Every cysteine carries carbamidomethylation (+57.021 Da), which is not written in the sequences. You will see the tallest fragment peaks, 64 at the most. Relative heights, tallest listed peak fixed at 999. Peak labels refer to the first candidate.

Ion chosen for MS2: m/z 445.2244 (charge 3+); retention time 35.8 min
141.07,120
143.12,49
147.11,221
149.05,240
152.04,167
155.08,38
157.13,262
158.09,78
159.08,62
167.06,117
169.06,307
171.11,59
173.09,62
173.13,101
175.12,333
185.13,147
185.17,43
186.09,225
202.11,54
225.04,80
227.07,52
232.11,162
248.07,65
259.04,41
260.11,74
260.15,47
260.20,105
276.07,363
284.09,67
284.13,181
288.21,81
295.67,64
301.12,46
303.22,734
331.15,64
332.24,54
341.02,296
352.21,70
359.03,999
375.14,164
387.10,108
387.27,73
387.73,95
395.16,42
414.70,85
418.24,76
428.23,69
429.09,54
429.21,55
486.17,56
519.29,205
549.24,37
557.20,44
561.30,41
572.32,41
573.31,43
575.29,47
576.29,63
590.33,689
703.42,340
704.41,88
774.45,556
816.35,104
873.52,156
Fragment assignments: 143.12 (internal VA-CO), 155.08 (internal AT-H2O), 157.13 (internal AI-CO), 158.09 (a2), 169.06 (b2-NH3), 171.11 (internal VA), 173.09 (internal AT), 175.12 (y1), 185.13 (internal AI), 186.09 (b2), 232.11 (internal CV-CO), 248.07 (internal DC-CO), 260.11 (internal CV), 260.15 (y4 2+), 276.07 (internal DC), 284.09 (b3-NH3), 295.67 (y5 2+), 301.12 (b3), 303.22 (y2), 331.15 (internal CVA), 352.21 (y6 2+), 375.14 (internal DCV), 387.73 (y7 2+), 418.24 (y3), 519.29 (y4), 572.32 (y5-H2O), 573.31 (y5-NH3), 590.33 (y5), 703.42 (y6), 774.45 (y7), 873.52 (y8)
Top candidate: GQDCVAIATDKR - firm
Modified residues: only the fixed ones
Molecular formula: C53H92N18O20S
Calculated monoisotopic mass: 1332.6456 Da
Error: +4.3 ppm
Intensity explained: 59%
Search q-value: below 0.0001
From protein: Proteasome subunit beta (732999, Q1HPR0)
Residues: 16-27

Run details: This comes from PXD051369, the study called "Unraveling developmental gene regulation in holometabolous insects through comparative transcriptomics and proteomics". Source species: Bombyx mori. Conditions of this sample: material: whole animal; time: egg, freshly laid (white); stage: egg. The digesting enzyme was trypsin. Mass spectrometer Orbitrap Exploris 480, fragmentation HCD.